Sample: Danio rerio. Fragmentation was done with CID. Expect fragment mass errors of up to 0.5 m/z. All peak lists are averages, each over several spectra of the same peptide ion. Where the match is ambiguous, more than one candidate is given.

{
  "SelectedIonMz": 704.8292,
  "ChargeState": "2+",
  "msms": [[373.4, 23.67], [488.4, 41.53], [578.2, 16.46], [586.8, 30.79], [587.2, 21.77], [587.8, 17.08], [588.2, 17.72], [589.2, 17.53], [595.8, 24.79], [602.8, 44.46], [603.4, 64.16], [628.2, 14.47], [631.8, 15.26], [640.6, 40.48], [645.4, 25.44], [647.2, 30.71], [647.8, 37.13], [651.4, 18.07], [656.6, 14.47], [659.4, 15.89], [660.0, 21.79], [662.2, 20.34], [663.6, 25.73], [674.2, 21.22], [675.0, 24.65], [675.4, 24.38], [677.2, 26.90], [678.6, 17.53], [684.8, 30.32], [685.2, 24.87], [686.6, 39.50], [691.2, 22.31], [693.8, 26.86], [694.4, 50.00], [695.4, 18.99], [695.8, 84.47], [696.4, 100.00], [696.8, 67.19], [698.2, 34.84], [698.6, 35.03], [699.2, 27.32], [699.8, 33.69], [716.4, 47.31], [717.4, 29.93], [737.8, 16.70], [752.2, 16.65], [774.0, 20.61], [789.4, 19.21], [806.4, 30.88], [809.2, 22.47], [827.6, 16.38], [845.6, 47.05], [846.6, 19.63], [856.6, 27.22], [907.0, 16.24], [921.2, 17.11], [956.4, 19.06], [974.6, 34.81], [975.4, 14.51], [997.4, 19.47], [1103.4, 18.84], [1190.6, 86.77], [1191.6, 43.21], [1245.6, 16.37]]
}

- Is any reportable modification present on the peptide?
  None to report.

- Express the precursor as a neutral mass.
  (m/z − 1.00728) × 2 = 1407.644 Da.

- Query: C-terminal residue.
  Lysine, i.e. K.

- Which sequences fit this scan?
  * SMSEEELDDILK (secure, 99%)

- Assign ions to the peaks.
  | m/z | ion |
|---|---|
| 373.4 | y3+ |
| 488.4 | y4+ |
| 603.4 | y5+ |
| 695.8 | p-H2O++ |
| 716.4 | y6+ |
| 806.4 | b7+ |
| 845.6 | y7+ |
| 846.6 | y7+ isotope |
| 974.6 | y8+ |
| 975.4 | y8+ isotope |
| 1190.6 | y10+ |
| 1191.6 | y10+ isotope |

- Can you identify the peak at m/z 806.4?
  The peak at m/z 806.4 is assigned to b7+, which represents the first 7 residues (SMSEEEL), charge 1+.